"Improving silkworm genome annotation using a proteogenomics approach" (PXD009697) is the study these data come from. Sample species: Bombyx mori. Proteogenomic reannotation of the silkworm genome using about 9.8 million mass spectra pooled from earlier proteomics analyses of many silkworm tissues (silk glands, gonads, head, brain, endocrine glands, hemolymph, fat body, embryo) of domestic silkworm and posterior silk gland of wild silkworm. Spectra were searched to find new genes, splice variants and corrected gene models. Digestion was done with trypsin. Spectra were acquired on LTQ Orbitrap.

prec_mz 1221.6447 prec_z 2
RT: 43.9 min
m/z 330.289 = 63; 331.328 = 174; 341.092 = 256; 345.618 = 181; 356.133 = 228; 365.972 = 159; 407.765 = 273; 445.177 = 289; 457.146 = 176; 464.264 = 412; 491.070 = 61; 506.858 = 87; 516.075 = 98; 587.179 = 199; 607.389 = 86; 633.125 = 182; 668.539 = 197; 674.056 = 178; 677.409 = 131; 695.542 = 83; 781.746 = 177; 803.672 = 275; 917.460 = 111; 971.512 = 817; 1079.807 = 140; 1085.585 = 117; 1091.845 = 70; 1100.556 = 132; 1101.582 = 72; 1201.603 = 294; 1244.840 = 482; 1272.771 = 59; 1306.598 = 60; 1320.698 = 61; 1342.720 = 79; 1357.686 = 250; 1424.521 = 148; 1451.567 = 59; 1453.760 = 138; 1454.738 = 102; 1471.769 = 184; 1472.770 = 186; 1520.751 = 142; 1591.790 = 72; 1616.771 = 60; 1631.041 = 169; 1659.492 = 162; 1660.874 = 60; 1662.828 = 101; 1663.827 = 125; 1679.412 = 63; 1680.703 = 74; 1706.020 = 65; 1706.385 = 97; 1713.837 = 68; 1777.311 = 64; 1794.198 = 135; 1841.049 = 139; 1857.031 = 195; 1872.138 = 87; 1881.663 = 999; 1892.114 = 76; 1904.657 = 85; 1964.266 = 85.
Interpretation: LIDEPLVAAYGVTEPGAGSDVAGIK [90%]
PTMs: none | Theoretical neutral mass: 2441.2690 Da | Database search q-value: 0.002
Peak annotations:
971.512  y11
1085.585  b10
1100.556  y12
1201.603  y13
1342.720  b13
1357.686  y15
1453.760  b14-H2O
1471.769  b14
1472.770  b14 isotope
1520.751  y16
1591.790  y17
1662.828  y18
1663.827  y18 isotope